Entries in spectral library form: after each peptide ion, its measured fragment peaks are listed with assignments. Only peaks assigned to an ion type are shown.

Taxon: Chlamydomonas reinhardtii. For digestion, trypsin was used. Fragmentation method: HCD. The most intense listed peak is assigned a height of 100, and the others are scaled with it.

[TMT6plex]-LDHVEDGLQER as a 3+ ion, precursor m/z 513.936
458.280=100 <b2>
110.071=74 <Imm-H>
230.170=39 <intact tag>
595.339=36 <b3>
602.324=34 <y5>
175.118=21 <y1>
846.392=18 <y7>
298.173=18 <b3²⁺>
717.350=15 <y6>
567.344=15 <a3>
158.092=8 <y1-NH3>
343.253=8 <b1>
828.383=7 <y7-H2O>
945.462=5 <y8>
315.258=5 <a1>
432.220=4 <y3>
498.252=4 <b7²⁺>
112.087=4 <Imm-R-NH3>
415.191=4 <y3-NH3>
577.328=3 <b3-H2O>
304.160=3 <y2>
289.168=3 <b3-H2O²⁺>
258.107=3 <int QE>
287.134=3 <y2-NH3>
143.117=3 <int GL-CO>
585.297=2 <y5-NH3>
302.097=2 <int EDG>
299.170=2 <int GLQ>
545.303=2 <y4>
683.348=2 <b10²⁺>
253.092=2 <int DH>
700.323=2 <y6-NH3>
171.112=1 <int GL>
Confidence: 0.99

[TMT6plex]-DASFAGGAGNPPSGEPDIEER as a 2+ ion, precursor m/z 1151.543
1077.511=100 <b10>
1225.562=94 <y11>
546.286=74 <y4>
758.364=60 <y6>
650.331=56 <b4>
503.264=46 <b3>
721.367=45 <b5>
345.195=45 <b1>
304.160=40 <y2>
835.409=38 <b7>
622.337=35 <a4>
230.169=35 <intact tag>
175.118=33 <y1>
906.447=32 <b8>
416.233=28 <b2>
778.389=27 <b6>
963.468=26 <b9>
1581.706=25 <y16>
1128.515=22 <y10>
468.206=22 <int PPSGE>
1957.880=21 <y20>
1652.745=17 <y17>
1396.632=17 <y13>
944.419=17 <y8>
1524.686=16 <y15>
1049.516=16 <a10>
1467.650=14 <y14>
326.169=9 <int PDI>
388.238=8 <a2>
1142.530=8 <precursor-H2O²⁺>
878.452=7 <a8>
1031.458=7 <y9>
632.321=7 <b4-H2O>
475.268=7 <a3>
1207.555=7 <y11-H2O>
433.201=6 <y3>
455.211=6 <int EPDI>
1886.835=6 <y19>
1339.610=6 <y12>
1208.537=5 <y11-NH3>
613.286=5 <y11²⁺>
1544.706=5 <b15>
485.253=5 <b3-H2O>
371.155=5 <int PSGE>
339.165=4 <int PPSG>
158.091=4 <y1-NH3>
693.376=4 <a5>
741.336=4 <y6-NH3>
Confidence: 0.99

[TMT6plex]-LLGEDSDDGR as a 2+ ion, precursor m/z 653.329
232.139=100 <y2>
230.169=66 <intact tag>
347.166=39 <y3>
549.224=36 <y5>
343.253=32 <b1>
757.426=26 <b5>
175.118=25 <y1>
1074.513=20 <b8>
456.337=19 <b2>
959.484=19 <b7>
315.258=17 <a1>
158.092=17 <y1-NH3>
187.071=15 <int GE>
963.398=14 <y9>
850.313=11 <y8>
642.398=11 <b4>
215.113=8 <y2-NH3>
112.087=7 <Imm-R-NH3>
513.358=6 <b3>
664.251=6 <y6>
428.342=4 <a2>
330.140=2 <y3-NH3>
614.406=2 <a4>
445.165=2 <y4-NH3>
644.319=2 <precursor-H2O²⁺>
203.066=2 <int DS>
844.457=2 <b6>
531.213=2 <y5-H2O>
647.224=1 <y6-NH3>
Confidence: 0.99

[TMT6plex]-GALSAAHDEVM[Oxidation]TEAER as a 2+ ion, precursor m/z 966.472
175.118=100 <y1>
471.311=82 <b3>
358.228=82 <b2>
629.380=77 <b5>
230.169=70 <intact tag>
700.413=69 <b6>
375.198=67 <y3>
558.343=65 <b4>
916.433=61 <y8-CH4SO>
541.777=58 <b9²⁺+i>
541.276=47 <b9²⁺>
953.502=45 <b8+i>
952.500=45 <b8>
330.232=44 <a2>
504.240=23 <y4>
287.190=20 <b1>
934.467=20 <precursor-CH4SO²⁺>
476.755=17 <b8²⁺>
601.383=16 <a5>
788.394=16 <y7-CH4SO+i>
530.345=15 <a4>
787.390=15 <y7-CH4SO>
1397.623=15 <y13-CH4SO>
605.287=14 <y5>
540.331=12 <b4-H2O>
1081.543=12 <b9>
443.317=12 <a3>
Confidence: 0.99